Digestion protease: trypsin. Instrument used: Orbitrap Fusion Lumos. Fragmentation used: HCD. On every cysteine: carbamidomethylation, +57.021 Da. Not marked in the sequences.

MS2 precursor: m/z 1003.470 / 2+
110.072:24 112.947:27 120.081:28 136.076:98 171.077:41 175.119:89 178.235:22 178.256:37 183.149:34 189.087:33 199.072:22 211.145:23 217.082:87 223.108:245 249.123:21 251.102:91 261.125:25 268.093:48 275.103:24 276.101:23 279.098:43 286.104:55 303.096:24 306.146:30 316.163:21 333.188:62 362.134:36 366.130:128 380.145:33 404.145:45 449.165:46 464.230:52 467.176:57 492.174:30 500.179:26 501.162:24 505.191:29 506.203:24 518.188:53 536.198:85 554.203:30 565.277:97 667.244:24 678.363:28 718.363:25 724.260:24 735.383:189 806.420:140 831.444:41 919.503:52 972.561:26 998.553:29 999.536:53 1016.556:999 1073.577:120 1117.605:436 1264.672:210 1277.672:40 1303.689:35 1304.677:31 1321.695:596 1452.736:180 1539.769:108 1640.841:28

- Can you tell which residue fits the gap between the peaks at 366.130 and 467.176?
  The difference is 101.046, which corresponds to threonine (T), residue mass 101.048.

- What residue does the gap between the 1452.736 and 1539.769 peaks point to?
  Subtraction gives 87.033, which matches the residue mass of serine (S) (87.032).

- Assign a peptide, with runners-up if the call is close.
  1. SYDTSMGFTPLAGLTMGTR (0.99)

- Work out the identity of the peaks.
    1016.556 y10
  1321.695 y13
  1117.605 y11
  223.108 a2
  1264.672 y12
  735.383 y7
  1452.736 y14
  806.420 y8
  366.130 b3
  1539.769 y15
  136.076 imm. Y
  565.277 y5
  251.102 b2
  175.119 y1
  217.082 int(DT)
  536.198 b5-H2O
  333.188 y3
  467.176 b4
  999.536 y10-NH3
  919.503 y9
  464.230 y4
  449.165 b4-H2O
  279.098 int(YD)
  171.077 int(TS-H2O)
  362.134 int(YDT-H2O)
  1303.689 y13-H2O
  183.149 int(PL-CO)
  380.145 int(YDT)
  189.087 int(TS)
  1304.677 y13-NH3
  306.146 int(GFT)
  998.553 y10-H2O
  678.363 y6
  120.081 imm. F
  718.363 y7-NH3
  724.260 b7-H2O
  667.244 b6-H2O
  211.145 int(PL)
  276.101 int(SMG)
  199.072 int(DT-H2O)
  316.163 y3-NH3
  249.123 int(FT)

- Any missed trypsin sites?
  Count: 0.

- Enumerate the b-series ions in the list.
  b2, b3 and b4.